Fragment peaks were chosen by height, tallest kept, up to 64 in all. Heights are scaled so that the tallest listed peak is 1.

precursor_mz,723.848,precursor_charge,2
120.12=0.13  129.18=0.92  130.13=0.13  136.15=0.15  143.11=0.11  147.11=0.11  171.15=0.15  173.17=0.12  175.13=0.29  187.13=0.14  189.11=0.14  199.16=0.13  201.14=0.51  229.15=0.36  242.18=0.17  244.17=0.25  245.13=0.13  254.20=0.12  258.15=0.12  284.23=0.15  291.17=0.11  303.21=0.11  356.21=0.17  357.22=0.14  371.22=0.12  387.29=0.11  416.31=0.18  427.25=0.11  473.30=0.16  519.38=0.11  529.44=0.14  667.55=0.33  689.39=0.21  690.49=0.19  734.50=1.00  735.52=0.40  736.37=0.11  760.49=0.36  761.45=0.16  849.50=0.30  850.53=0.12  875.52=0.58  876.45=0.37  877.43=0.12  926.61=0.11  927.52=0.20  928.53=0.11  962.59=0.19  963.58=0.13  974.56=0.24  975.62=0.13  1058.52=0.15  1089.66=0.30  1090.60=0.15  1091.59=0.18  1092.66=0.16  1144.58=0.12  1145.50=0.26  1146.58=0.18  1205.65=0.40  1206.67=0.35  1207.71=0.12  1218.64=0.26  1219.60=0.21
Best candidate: VEEDVDAC[Carbamidomethyl]ILQR (0.99)
Modifications: carbamidomethylation on C8
Chemical formula: C59H99N17O23S
Calculated mass: 1445.6820 Da
Intensity explained: 35%
Bonds covered: 10 of 11
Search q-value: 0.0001
Neutral mass: 1445.681 Da
Order not fixed by the main ion series: V1-E2
Peak identities: {"y1": 175.13, "a2": 201.14, "b2": 229.15, "y2": 303.21, "y3": 416.31, "b4": 473.30, "y4": 529.44, "y5": 689.39, "y6": 760.49, "y6+i": 761.45, "y7": 875.52, "y7+i": 876.45, "y8": 974.56, "y8+i": 975.62, "y9": 1089.66, "y9+i": 1090.60, "b10": 1144.58, "y10": 1218.64, "y10+i": 1219.60}

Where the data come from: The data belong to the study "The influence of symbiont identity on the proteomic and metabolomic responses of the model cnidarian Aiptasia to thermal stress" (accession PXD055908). The sample originates from Exaiptasia diaphana. Recorded for this sample: material: host tissue fraction (symbionts removed). enzyme=trypsin. The fragmentation method was HCD, and the measurements were made on Orbitrap Fusion Lumos. Fragment tolerance: 0.5 m/z.